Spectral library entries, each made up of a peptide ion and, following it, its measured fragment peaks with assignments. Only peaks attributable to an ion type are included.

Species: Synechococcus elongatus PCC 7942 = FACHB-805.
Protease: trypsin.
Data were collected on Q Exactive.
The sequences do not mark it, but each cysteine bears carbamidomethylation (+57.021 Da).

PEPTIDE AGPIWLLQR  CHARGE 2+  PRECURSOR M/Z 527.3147
101.071(0.07) "a2"
112.087(0.03) "immonium R-NH3"
127.087(0.10) "int(GP-CO)"
129.066(0.05) "b2"
155.081(0.22) "int(GP)"
158.092(0.06) "y1-NH3"
159.092(0.14) "immonium W"
175.119(0.28) "y1"
183.149(0.83) "int(PI-CO)"
211.144(0.14) "int(PI)"
226.118(0.31) "b3"
242.149(0.06) "int(LQ)"
268.165(0.06) "int(GPI)"
272.176(0.07) "int(IW-CO)"
286.151(0.08) "y2-NH3"
300.171(0.08) "int(IW)"
303.177(0.08) "y2"
311.207(0.14) "a4"
339.203(0.03) "b4"
397.224(0.03) "int(PIW)"
399.234(0.05) "y3-NH3"
416.261(0.18) "y3"
463.284(0.03) "y7^2"
529.345(0.38) "y4"
698.398(0.06) "y5-NH3"
715.424(1.00) "y5"
828.508(0.19) "y6"
925.556(0.03) "y7"
Match confidence: 0.99

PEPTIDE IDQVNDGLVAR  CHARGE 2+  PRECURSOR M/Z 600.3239
101.071(0.84) "immonium Q"
171.113(0.07) "int(GL)"
175.119(0.51) "y1"
185.165(0.06) "int(LV-CO)"
200.139(0.18) "int(QV-CO)"
201.123(0.21) "a2"
211.108(0.06) "b2-H2O"
213.160(0.13) "int(LV)"
228.134(0.13) "int(QV)"
229.118(0.34) "b2"
229.129(0.08) "y2-NH3"
230.077(0.08) "int(ND)"
244.093(0.36) "int(DQ)"
246.156(0.27) "y2"
286.139(0.06) "int(DGL)"
287.098(0.09) "int(NDG)"
329.181(0.06) "a3"
345.224(0.21) "y3"
357.177(0.41) "b3"
400.182(0.09) "int(NDGL)"
422.240(0.07) "y8^2"
458.308(0.06) "y4"
477.261(0.16) "y9-H2O^2"
515.330(0.85) "y5"
630.356(0.28) "y6"
727.373(0.10) "y7-NH3"
744.399(1.00) "y7"
843.467(0.50) "y8"
971.525(0.19) "y9"
1086.554(0.29) "y10"
Match confidence: 0.99

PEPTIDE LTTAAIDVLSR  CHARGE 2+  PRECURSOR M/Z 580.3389
112.087(0.07) "immonium R-NH3"
145.097(0.36) "int(TA-CO)"
155.081(0.08) "int(TA-H2O)"
157.133(0.16) "int(AI-CO)"
158.092(0.13) "y1-NH3"
173.092(0.44) "int(TA)"
175.108(0.07) "int(TT-CO)"
175.119(0.56) "y1"
185.092(0.24) "int(TT-H2O)"
185.128(0.10) "int(AI)"
185.165(0.11) "int(VL-CO)"
187.144(0.65) "a2"
197.128(0.48) "b2-H2O"
201.123(0.09) "int(LS)"
203.102(0.10) "int(TT)"
213.160(0.07) "int(VL)"
215.139(0.33) "b2"
226.118(0.19) "int(TAA-H2O)"
229.119(0.07) "int(ID)"
244.129(0.27) "int(TAA)"
245.124(0.12) "y2-NH3"
256.129(0.14) "int(TTA-H2O)"
262.151(0.18) "y2"
274.139(0.10) "int(TTA)"
298.176(0.37) "b3-H2O"
300.156(0.10) "int(AID)"
328.186(0.07) "int(IDV)"
345.176(0.10) "int(TTAA)"
358.209(0.09) "y3-NH3"
369.213(0.10) "b4-H2O"
375.235(0.18) "y3"
399.224(0.07) "int(AIDV)"
474.303(0.82) "y4"
589.330(0.80) "y5"
702.414(0.73) "y6"
773.451(1.00) "y7"
844.488(0.62) "y8"
945.535(0.89) "y9"
1046.583(0.17) "y10"
Match confidence: 0.99

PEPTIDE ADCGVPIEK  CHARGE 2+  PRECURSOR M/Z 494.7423
129.102(0.19) "y1-H2O"
130.086(0.16) "y1-NH3"
133.043(0.54) "immonium C(cam)"
147.113(0.17) "y1"
159.076(0.30) "a2"
183.149(0.35) "int(PI-CO)"
187.071(0.24) "b2"
190.064(0.04) "int(CG-CO)"
211.144(0.24) "int(PI)"
218.059(0.18) "int(CG)"
243.650(0.04) "y4^2"
254.149(0.04) "int(GVP)"
258.145(0.40) "y2-H2O"
276.065(0.10) "int(DC)"
276.155(0.39) "y2"
317.128(0.17) "int(CGV)"
333.086(0.07) "int(DCG)"
340.186(0.28) "int(PIE)"
347.101(0.05) "b3"
389.239(0.09) "y3"
401.710(0.04) "y7^2"
404.122(0.04) "b4"
468.280(0.05) "y4-H2O"
486.292(1.00) "y4"
585.360(0.08) "y5"
642.381(0.27) "y6"
802.411(0.09) "y7"
Match confidence: 0.99

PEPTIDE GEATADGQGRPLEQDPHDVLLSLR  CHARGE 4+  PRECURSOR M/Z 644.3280
101.071(0.07) "immonium Q"
102.055(0.25) "immonium E"
110.072(0.35) "immonium H"
145.097(0.30) "int(AT-CO)"
155.081(0.17) "int(AT-H2O)"
158.092(0.05) "y1-NH3"
159.076(0.81) "a2"
173.092(0.23) "int(AT)"
175.119(0.21) "y1"
187.071(1.00) "b2"
201.123(0.04) "int(LS)"
207.124(0.18) "int(PH-CO)"
213.087(0.04) "int(DP)"
235.119(0.55) "int(PH)"
240.098(0.05) "b3-H2O"
253.093(0.14) "int(HD)"
258.108(0.16) "b3"
341.145(0.06) "b4-H2O"
350.146(0.16) "int(DPH)"
358.209(0.04) "y3-NH3"
359.155(0.06) "b4"
375.235(0.11) "y3"
449.213(0.07) "int(PHDV)"
476.782(0.57) "y8^2"
488.319(0.14) "y4"
516.303(0.10) "y9-H2O^2"
525.309(0.94) "y9^2"
583.273(0.06) "int(PLEQD)"
601.403(0.20) "y5"
677.364(0.09) "y18^3"
700.471(0.34) "y6"
715.707(0.05) "y19^3"
716.038(0.07) "y19^3 iso1"
739.386(0.12) "y20^3"
773.068(0.09) "y21^3"
796.746(0.06) "y22^3"
815.498(0.77) "y7"
952.557(0.11) "y8"
1015.543(0.06) "y18^2"
1049.609(0.19) "y9"
1073.053(0.08) "y19^2"
Match confidence: 0.99